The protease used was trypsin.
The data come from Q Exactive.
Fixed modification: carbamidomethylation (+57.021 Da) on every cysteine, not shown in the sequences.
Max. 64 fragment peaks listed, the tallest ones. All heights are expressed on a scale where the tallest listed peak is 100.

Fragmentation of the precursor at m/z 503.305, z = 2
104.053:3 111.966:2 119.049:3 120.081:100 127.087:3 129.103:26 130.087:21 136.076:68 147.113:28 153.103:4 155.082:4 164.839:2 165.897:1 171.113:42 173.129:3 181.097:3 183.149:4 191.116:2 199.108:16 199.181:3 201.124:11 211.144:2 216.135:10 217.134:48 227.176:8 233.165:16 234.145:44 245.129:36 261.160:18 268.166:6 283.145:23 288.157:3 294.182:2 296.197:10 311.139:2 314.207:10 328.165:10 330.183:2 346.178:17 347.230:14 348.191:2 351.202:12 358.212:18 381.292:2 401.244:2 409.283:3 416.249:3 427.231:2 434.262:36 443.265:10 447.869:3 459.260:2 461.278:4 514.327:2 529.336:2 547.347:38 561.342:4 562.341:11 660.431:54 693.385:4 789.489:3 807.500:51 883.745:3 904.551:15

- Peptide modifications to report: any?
  No.

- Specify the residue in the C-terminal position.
  The residue is lysine (K).

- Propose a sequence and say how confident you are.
  1. TPFLLSLSK (98%)

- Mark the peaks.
  y1 147.113
y2 234.145
y3 347.230
y4 434.262
y5 547.347
y6 660.431
y7 807.500
y8 904.551
b2 199.108
b3 346.178
b4 459.260
y1-18 129.103
y1-17 130.087
y2-18 216.135
y4-18 416.249
y5-18 529.336
y7-18 789.489
b2-18 181.097
b3-18 328.165
a2 171.113
internal LS-28 173.129
internal LL-28 199.181
internal LS 201.124
internal PF-28 217.134
internal LL 227.176
internal FL-28 233.165
internal PF 245.129
internal FL 261.160
internal SLS 288.157
internal LLS-18 296.197
internal LLS 314.207
internal PFL 358.212
internal LSLS 401.244
internal FLLS 461.278
imm F 120.081

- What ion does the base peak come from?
  m/z 120.081: imm F, the immonium ion of phenylalanine.